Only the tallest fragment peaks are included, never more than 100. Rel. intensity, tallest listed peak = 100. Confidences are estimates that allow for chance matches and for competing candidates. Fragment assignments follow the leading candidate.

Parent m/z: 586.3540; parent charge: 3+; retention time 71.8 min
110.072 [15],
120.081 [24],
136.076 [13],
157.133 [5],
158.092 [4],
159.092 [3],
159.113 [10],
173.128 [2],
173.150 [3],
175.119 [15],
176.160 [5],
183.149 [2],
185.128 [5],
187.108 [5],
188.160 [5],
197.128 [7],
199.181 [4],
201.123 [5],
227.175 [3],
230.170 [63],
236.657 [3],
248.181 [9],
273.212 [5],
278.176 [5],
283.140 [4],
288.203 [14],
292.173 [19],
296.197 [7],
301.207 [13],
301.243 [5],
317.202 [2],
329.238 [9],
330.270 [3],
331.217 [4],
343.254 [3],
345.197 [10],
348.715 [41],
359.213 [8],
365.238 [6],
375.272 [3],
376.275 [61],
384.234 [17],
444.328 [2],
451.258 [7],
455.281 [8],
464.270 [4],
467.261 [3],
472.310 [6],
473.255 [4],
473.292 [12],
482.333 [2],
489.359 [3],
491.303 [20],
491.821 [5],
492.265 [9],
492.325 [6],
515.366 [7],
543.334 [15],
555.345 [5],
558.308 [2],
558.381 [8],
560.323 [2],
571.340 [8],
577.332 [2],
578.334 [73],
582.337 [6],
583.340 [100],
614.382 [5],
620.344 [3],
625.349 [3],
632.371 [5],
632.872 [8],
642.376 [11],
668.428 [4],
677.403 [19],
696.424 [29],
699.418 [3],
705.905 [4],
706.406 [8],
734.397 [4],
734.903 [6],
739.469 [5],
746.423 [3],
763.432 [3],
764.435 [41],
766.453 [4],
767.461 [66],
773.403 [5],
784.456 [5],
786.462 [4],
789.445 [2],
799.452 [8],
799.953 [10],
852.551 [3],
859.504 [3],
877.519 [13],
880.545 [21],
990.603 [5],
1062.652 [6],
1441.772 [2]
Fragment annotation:
* 157.133 = internal LA-CO
* 159.113 = internal SV-CO
* 173.128 = internal LS-CO
* 185.128 = internal LA
* 187.108 = internal SV
* 199.181 = internal LL-CO
* 201.123 = internal LS
* 227.175 = internal LL
* 230.170 = tag ion
* 273.212 = a1+
* 283.140 = internal PGQ
* 301.207 = b1+
* 376.275 = y1+
* 455.281 = b3+
* 467.261 = internal PGQLA
* 473.292 = y2-H2O+
* 491.303 = y2+
* 555.345 = a4+
* 560.323 = y3-H2O+
* 578.334 = y3+
* 583.340 = b4+
* 668.428 = a5+
* 677.403 = y4+
* 696.424 = b5+
* 739.469 = a6+
* 746.423 = y5-H2O+
* 764.435 = y5+
* 767.461 = b6+
* 852.551 = a7+
* 859.504 = y6-H2O+
* 877.519 = y6+
* 880.545 = b7+
* 990.603 = y7+
* 1062.652 = b9-H2O+
ID: (+229.16)-APGQLALLSVSDK(+229.16)
Probability correct: 99%
Modified residues: a TMT 6/10/11-plex tag on the N-terminus and a TMT 6/10/11-plex tag on K13
Chemical formula: C73[13C]8H139N17[15N]2O23
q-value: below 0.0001
Organism: Equus caballus
Order not shown by the fragments: P2-G3

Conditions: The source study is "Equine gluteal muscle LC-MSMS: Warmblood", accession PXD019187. This one is from Equus caballus. The study asks which molecular changes drive myofibrillar myopathy (MFM) in Warmblood horses. Gluteus medius biopsies from 5 MFM and 4 control Warmblood horses were profiled by TMT10 quantitative proteomics alongside a separate mRNA-seq dataset. The sample: strain: Warmblood; material: gluteus medius muscle; mixed groups: myofibrillar myopathy and control horses in one TMT10 set; extract: RIPA buffer protein extract, tryptic peptides. The proteins were cleaved with trypsin. The experiment used Q Exactive HF as its mass spectrometer.